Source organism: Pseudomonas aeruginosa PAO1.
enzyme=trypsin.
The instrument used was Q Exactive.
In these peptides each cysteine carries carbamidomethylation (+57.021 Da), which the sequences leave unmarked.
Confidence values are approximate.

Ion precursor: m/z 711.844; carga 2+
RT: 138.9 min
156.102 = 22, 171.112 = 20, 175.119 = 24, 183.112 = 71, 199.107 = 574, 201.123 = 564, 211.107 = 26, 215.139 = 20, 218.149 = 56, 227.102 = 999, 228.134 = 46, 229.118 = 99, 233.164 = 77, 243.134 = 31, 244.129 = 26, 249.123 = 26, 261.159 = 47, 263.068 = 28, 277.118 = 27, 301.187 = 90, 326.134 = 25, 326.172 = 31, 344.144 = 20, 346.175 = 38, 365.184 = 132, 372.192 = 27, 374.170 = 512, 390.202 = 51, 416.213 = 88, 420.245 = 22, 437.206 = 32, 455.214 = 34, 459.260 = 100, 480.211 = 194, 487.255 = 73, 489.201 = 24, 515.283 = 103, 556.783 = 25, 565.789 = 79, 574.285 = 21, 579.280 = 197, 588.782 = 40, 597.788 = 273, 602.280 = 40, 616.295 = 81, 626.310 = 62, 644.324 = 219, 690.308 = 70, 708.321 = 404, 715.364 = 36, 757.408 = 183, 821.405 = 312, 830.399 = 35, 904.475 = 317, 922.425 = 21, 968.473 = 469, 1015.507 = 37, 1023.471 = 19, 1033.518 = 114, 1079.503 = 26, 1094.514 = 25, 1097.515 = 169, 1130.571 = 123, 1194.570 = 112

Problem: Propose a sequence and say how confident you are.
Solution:
- DLPEFIEVDM(ox)AK (almost certain)

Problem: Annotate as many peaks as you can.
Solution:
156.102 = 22 unknown, 171.112 = 20 unknown, 175.119 = 24 unknown, 183.112 = 71 unknown, 199.107 = 574 int(PE-CO), 201.123 = 564 a2, 211.107 = 26 b2-H2O, 215.139 = 20 int(IE-CO), 218.149 = 56 y2, 227.102 = 999 int(PE), 228.134 = 46 unknown, 229.118 = 99 b2, 233.164 = 77 int(FI-CO), 243.134 = 31 int(IE), 244.129 = 26 unknown, 249.123 = 26 int(EF-CO), 261.159 = 47 int(FI), 263.068 = 28 int(DM(ox)), 277.118 = 27 int(EF), 301.187 = 90 y3-CH4SO, 326.134 = 25 int(EVD-H2O), 326.172 = 31 b3, 344.144 = 20 int(EVD), 346.175 = 38 unknown, 365.184 = 132 y3, 372.192 = 27 int(EFI-H2O), 374.170 = 512 int(PEF), 390.202 = 51 int(EFI), 416.213 = 88 y4-CH4SO, 420.245 = 22 unknown, 437.206 = 32 b4-H2O, 455.214 = 34 b4, 459.260 = 100 unknown, 480.211 = 194 y4, 487.255 = 73 int(LPEF), 489.201 = 24 unknown, 515.283 = 103 y5-CH4SO, 556.783 = 25 unknown, 565.789 = 79 y10-CH4SO++, 574.285 = 21 a5, 579.280 = 197 y5, 588.782 = 40 y10-H2O++, 597.788 = 273 y10++, 602.280 = 40 b5, 616.295 = 81 int(PEFIE), 626.310 = 62 unknown, 644.324 = 219 y6-CH4SO, 690.308 = 70 y6-H2O, 708.321 = 404 y6, 715.364 = 36 b6, 757.408 = 183 y7-CH4SO, 821.405 = 312 y7, 830.399 = 35 unknown, 904.475 = 317 y8-CH4SO, 922.425 = 21 unknown, 968.473 = 469 y8, 1015.507 = 37 unknown, 1023.471 = 19 unknown, 1033.518 = 114 y9-CH4SO, 1079.503 = 26 y9-H2O, 1094.514 = 25 unknown, 1097.515 = 169 y9, 1130.571 = 123 y10-CH4SO, 1194.570 = 112 y10

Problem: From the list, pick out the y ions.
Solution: y2, y3, y4, y5, y6, y7, y8, y9 and y10.